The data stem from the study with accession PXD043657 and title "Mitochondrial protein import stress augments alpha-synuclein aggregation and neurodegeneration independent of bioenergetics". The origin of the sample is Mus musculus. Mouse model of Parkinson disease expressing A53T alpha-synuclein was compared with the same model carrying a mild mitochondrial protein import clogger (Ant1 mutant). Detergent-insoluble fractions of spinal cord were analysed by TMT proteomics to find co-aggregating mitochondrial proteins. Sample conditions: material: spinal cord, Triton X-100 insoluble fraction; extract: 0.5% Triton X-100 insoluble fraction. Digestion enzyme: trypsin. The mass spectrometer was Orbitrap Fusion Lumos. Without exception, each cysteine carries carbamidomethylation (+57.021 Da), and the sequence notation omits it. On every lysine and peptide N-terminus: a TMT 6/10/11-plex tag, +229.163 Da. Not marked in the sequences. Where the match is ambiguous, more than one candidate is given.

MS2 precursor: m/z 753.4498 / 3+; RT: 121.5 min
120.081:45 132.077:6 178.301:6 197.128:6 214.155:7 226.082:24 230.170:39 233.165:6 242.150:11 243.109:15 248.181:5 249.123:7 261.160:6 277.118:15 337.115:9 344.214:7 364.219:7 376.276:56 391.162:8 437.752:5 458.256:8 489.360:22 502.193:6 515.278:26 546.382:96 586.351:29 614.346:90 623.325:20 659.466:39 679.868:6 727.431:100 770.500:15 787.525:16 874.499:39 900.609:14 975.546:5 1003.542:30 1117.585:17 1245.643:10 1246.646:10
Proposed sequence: NNGVLFENQLLQIGLK [secure]
PTMs: only the fixed ones
Calculated mass: 2257.3200 Da
From protein: AP-2 complex subunit alpha-2 (Ap2a2, P17427)
Location: 712-727
Taxon: Mus musculus
Observed mass: 2257.328 Da
Residues whose order the peaks leave open: none
Peak assignments: 727.43 [b5], 546.38 [y3], 614.35 [b4], 376.28 [y1], 120.08 [imm(F)], 230.17 [cleaved tag], 874.50 [b6], 659.47 [y4], 1003.54 [b7], 586.35 [a4], 515.28 [b3], 489.36 [y2], 1117.59 [b8], 787.53 [y5], 277.12 [int(FE)], 243.11 [int(NQ)], 770.50 [y5-NH3], 900.61 [y6], 242.15 [int(QL)], 1246.65 [b9 13C], 1245.64 [b9], 458.26 [b2], 391.16 [int(FEN)], 214.16 [int(QL-CO)], 249.12 [int(FE-CO)], 344.21 [b1], 261.16 [int(LF)], 233.17 [int(LF-CO)], 975.55 [a7]